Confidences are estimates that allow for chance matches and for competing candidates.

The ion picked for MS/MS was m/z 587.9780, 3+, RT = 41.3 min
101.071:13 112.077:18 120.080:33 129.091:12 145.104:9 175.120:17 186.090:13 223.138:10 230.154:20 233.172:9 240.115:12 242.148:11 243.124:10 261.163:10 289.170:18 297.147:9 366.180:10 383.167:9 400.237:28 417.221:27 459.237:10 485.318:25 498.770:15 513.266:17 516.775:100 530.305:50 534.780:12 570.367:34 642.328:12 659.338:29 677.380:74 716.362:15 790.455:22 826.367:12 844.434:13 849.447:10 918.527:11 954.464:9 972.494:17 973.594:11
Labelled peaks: 101.071 [immonium Q], 120.080 [immonium F], 175.120 [y1], 186.090 [int. GQ], 261.163 [int. IF], 417.221 [y4], 513.266 [b6-NH3], 530.305 [y5], 534.780 [b11-NH3++], 659.338 [b7], 677.380 [y6], 716.362 [b8], 790.455 [y7], 918.527 [y8], 954.464 [b10-H2O], 972.494 [b10]
Candidate sequences:
#1 KGTVGSEGQQIFLQGGR 0.99
Modifications: none
Calculated monoisotopic mass: 1760.9169 Da
Matched intensity: 46%
Bonds covered: 8 of 16
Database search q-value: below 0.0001
Protein: nitrate reductase (quinone) (Cgl1189, Q8NR68)
Residues: 26-42

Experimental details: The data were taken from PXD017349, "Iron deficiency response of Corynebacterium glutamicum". Species of origin: Corynebacterium glutamicum ATCC 13032. Conditions of this sample: strain: ATCC 13032; genotype: wild type; material: cells; medium: glucose minimal medium; time: late exponential phase; treatment: regular iron; dose: 36 µM iron. Proteins were cut into peptides with trypsin. Analysis was carried out on TripleTOF 6600.